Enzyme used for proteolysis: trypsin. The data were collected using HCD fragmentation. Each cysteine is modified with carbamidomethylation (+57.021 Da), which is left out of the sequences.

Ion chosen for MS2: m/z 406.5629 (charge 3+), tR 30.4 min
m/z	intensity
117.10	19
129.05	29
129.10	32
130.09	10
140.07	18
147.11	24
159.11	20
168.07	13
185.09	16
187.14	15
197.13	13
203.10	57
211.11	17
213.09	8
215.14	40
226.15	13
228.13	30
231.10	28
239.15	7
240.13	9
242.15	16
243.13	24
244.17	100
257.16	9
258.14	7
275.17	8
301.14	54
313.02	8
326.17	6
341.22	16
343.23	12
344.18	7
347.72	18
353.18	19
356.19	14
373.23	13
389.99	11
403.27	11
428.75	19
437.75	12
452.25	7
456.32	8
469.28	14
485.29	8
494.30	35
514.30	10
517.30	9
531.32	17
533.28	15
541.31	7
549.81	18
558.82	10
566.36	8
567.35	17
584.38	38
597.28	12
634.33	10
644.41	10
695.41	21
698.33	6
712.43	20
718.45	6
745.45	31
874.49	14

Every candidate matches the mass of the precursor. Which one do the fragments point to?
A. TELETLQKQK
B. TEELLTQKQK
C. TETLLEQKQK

A, peptide TELETLQKQK. Counting the matched b and y ions gives 13 for A, 9 for B and 7 for C.

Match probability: 99%
Assignments:
* 203.10 = a(2)+
* 494.30 = y(8)++
* 129.10 = y(1)-H2O+
* 745.45 = y(6)+
* 231.10 = b(2)+
* 147.11 = y(1)+
* 428.75 = y(7)-H2O++
* 549.81 = y(9)-H2O++
* 531.32 = y(4)+
* 874.49 = y(7)+
* 373.23 = y(6)++
* 437.75 = y(7)++
* 403.27 = y(3)+
* 644.41 = y(5)+
* 130.09 = y(1)-NH3+
* 514.30 = y(4)-NH3+
* 558.82 = y(9)++
* 257.16 = y(2)-H2O+
* 485.29 = y(8)-H2O++
* 213.09 = b(2)-H2O+
* 275.17 = y(2)+
* 258.14 = y(2)-NH3+
* 344.18 = b(3)+
* 326.17 = b(3)-H2O+